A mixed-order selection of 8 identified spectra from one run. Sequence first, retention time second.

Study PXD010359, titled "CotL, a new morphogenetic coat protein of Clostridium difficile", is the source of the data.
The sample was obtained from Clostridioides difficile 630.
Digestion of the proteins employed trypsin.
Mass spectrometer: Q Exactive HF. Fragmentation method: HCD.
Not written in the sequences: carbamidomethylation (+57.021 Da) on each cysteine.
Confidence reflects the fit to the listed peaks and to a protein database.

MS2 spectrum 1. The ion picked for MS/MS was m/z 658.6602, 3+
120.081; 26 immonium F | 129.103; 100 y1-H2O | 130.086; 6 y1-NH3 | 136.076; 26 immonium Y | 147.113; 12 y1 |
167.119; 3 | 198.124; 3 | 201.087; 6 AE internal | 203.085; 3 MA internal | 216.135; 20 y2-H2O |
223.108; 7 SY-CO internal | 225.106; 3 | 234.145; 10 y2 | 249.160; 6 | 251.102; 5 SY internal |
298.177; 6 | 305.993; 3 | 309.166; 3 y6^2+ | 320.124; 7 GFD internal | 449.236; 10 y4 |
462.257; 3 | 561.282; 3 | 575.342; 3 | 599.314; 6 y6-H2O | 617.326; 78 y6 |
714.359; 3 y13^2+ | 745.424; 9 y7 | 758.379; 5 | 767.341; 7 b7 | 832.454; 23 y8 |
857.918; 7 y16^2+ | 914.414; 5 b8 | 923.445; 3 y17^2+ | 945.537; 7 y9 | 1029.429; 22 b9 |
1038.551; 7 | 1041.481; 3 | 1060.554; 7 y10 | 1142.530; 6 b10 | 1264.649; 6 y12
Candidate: KMAESYGFDISKPATNSK
Certainty: 0.99
tR = 40.3 min

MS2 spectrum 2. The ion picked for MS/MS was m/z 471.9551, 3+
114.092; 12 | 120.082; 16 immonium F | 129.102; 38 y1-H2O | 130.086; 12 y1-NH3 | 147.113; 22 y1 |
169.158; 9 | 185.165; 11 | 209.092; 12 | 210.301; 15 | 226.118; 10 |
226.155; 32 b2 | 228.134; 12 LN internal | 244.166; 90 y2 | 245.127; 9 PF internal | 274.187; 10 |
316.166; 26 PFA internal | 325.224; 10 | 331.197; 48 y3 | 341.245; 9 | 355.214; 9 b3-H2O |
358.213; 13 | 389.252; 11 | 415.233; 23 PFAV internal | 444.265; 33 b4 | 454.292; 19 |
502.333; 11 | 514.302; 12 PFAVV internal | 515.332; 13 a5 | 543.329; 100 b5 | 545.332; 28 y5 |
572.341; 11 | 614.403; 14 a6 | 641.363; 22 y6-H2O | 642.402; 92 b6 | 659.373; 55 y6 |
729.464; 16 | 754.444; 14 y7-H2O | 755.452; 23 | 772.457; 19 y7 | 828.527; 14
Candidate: KPFAVVLNTLSPK
Certainty: 0.99
Further peaks fit a co-eluting peptide: NGVDSLVNIINKK, charge 3, m/z 471.94; its peaks: 389.252 -> y3 | 502.333 -> y4 | 729.464 -> y6 | 828.527 -> y7
tR = 67.0 min

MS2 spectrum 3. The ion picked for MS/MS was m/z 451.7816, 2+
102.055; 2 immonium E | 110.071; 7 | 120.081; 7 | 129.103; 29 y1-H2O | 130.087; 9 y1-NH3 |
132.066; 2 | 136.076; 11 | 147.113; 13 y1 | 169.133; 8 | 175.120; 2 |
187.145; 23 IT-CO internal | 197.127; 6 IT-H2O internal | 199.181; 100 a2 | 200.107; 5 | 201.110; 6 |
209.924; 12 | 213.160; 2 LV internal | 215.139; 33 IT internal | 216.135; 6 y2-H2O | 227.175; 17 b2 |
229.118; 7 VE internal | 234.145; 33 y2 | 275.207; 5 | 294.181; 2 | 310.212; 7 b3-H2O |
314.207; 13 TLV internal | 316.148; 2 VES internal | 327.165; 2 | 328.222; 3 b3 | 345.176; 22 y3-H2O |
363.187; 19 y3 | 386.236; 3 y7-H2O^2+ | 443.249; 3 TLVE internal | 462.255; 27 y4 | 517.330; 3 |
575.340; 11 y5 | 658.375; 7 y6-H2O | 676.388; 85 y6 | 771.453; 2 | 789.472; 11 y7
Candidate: LITLVESK
Certainty: 0.99
tR = 49.7 min

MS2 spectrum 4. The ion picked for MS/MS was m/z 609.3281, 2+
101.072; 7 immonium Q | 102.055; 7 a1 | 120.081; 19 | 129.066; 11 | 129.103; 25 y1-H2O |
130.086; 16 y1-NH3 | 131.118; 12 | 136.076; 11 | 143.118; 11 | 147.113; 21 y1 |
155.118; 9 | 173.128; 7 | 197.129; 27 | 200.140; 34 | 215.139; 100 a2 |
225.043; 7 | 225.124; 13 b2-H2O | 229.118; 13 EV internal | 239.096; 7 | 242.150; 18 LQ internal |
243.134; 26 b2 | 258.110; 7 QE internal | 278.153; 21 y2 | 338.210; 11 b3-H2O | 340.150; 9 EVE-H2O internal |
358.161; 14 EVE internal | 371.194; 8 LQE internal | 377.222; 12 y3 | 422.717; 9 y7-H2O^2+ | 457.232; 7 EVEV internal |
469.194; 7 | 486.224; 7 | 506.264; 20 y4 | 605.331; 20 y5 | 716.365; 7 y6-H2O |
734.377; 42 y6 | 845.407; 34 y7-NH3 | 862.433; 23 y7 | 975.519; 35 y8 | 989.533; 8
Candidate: EILQEVEVMK
Certainty: 0.99
tR = 63.8 min

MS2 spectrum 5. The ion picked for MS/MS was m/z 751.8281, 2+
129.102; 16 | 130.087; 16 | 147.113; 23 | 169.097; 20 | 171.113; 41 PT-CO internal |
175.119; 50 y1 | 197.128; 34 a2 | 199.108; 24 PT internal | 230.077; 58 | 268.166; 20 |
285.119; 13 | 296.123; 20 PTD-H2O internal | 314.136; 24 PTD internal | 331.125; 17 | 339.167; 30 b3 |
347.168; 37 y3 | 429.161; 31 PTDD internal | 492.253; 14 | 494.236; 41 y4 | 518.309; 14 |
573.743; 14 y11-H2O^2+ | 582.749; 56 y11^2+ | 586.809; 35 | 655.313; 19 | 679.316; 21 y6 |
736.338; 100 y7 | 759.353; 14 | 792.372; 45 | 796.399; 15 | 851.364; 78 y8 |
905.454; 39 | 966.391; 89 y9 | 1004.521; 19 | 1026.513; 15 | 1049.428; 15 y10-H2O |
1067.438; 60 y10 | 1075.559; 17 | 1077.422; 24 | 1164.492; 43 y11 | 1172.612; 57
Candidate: (-17.03)-QINPTDDGGQFGDR
Certainty: 0.99
Further peaks fit a co-eluting peptide: DNTPAVIHYDMVK, charge 2, m/z 751.87; its peaks: 147.113 -> y1 | 230.077 -> b2 | 331.125 -> b3 | 655.313 -> y5 | 792.372 -> y6 | 905.454 -> y7 | 1004.521 -> y8 | 1075.559 -> y9 | 1172.612 -> y10
tR = 54.0 min

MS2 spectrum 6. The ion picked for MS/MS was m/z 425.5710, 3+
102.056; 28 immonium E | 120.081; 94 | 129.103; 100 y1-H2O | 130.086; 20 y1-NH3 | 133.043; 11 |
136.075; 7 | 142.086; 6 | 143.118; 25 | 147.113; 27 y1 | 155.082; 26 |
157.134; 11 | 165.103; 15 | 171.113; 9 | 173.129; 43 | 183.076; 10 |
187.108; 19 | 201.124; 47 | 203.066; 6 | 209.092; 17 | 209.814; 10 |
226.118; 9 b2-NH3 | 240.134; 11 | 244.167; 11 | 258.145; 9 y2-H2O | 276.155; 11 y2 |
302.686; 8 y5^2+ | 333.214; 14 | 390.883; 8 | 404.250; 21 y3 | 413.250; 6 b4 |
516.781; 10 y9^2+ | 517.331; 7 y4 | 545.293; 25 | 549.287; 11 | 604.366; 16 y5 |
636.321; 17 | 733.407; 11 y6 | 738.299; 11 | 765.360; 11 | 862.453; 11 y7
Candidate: NKGLEESIKEK
Certainty: 0.99
tR = 17.7 min

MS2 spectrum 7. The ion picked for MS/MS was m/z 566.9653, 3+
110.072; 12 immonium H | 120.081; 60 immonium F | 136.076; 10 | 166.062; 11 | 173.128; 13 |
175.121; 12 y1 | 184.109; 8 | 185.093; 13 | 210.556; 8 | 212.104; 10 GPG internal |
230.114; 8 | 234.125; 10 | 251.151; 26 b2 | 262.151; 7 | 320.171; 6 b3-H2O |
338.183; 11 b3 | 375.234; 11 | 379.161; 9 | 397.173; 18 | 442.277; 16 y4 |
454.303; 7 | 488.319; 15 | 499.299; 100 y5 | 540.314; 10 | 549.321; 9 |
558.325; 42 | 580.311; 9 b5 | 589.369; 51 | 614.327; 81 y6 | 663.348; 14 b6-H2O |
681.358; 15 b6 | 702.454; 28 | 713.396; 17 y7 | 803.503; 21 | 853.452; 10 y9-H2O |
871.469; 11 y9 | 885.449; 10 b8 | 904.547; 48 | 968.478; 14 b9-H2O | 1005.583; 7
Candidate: IHSIETFGTVDGPGIR
Certainty: 0.99
tR = 57.6 min

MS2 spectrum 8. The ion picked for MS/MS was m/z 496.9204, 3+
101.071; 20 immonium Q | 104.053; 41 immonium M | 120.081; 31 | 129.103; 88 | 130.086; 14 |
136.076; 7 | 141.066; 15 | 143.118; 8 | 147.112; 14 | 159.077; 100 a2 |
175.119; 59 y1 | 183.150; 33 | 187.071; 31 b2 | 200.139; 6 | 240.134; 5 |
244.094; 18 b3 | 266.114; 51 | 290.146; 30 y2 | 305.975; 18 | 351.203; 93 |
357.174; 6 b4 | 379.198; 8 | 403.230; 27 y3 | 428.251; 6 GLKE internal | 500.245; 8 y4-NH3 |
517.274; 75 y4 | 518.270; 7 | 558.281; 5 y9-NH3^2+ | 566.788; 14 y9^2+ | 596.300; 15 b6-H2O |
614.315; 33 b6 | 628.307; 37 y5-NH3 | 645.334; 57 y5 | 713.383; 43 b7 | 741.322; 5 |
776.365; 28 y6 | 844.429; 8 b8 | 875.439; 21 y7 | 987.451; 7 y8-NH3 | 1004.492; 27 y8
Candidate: DAGLKEVMQNLDR
Certainty: 0.99
tR = 63.9 min